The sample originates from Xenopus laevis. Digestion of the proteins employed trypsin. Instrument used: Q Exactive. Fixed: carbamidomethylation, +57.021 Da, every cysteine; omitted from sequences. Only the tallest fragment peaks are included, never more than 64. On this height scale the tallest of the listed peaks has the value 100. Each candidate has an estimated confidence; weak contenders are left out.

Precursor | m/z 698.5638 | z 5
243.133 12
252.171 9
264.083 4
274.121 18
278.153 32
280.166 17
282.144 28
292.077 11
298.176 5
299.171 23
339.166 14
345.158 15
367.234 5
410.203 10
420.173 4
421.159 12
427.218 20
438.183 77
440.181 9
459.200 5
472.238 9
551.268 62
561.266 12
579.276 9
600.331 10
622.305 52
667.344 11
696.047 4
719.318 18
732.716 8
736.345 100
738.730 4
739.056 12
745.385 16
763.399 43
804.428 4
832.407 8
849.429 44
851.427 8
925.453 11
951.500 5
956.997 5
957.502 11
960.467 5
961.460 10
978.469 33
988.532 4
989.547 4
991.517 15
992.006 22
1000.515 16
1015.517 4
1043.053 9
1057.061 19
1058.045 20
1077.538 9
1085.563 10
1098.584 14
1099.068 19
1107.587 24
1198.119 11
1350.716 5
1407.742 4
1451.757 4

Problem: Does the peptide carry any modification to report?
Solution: Negative.

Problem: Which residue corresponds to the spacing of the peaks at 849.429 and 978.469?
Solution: The residue matching the gap of 129.040 is glutamate (E), residue mass 129.043.

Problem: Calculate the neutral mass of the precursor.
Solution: Taking the proton mass 1.00728 off the m/z and then multiplying by 5 gives 3487.783 Da.

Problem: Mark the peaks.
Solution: 278.153 = y2+ +MK | 438.183 = y3+ +C | 551.268 = y4+ +L | 622.305 = y5+ +A | 736.345 = y6+ +N | 849.429 = y7+ +L | 978.469 = y8+ +E | 1077.538 = y9+ +V | 745.385 = y13++ | 472.238 = b5+ | 600.331 = b6+ +K | 763.399 = b7+ +Y | 988.532 = b9+ +PK | 956.997 = b17++ | 1000.515 = b18++ +S | 667.344 = b18+++ | 1057.061 = b19++ +I | 1107.587 = b20++ +T | 738.730 = b20+++ | 420.173 = y3-H2O+ | 421.159 = y3-NH3+ | 719.318 = y6-NH3+ | 832.407 = y7-NH3+ | 960.467 = y8-H2O+ | 961.460 = y8-NH3+ | 991.517 = b18-H2O++ | 992.006 = b18-NH3++ | 1098.584 = b20-H2O++ | 1099.068 = b20-NH3++ | 1198.119 = b22-NH3++ | 243.133 = internal LE | 264.083 = internal CM-CO | 274.121 = internal LC | 280.166 = internal PTV-H2O | 292.077 = internal CM | 298.176 = internal PTV | 299.171 = internal LNA | 345.158 = internal ALC | 427.218 = internal PTVE | 459.200 = internal NALC

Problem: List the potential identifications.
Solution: ALEGTKYPKPTVRPVCDSITPTVELNALCMK
Match confidence: 99%
Lower-ranked matches: none close

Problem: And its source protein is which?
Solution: Double-stranded RNA-binding protein Staufen homolog 1 (XELAEV_18046129mg, A0A974H0A0), residues 165 to 195 (other genes whose proteins hold it: 1).

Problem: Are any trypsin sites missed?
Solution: 1, after K6.

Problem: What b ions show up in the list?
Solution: b5, b6, b7, b9, b17, b18, b19 and b20.

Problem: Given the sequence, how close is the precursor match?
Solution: Theory gives m/z 698.5648; the error is then -1.5 ppm.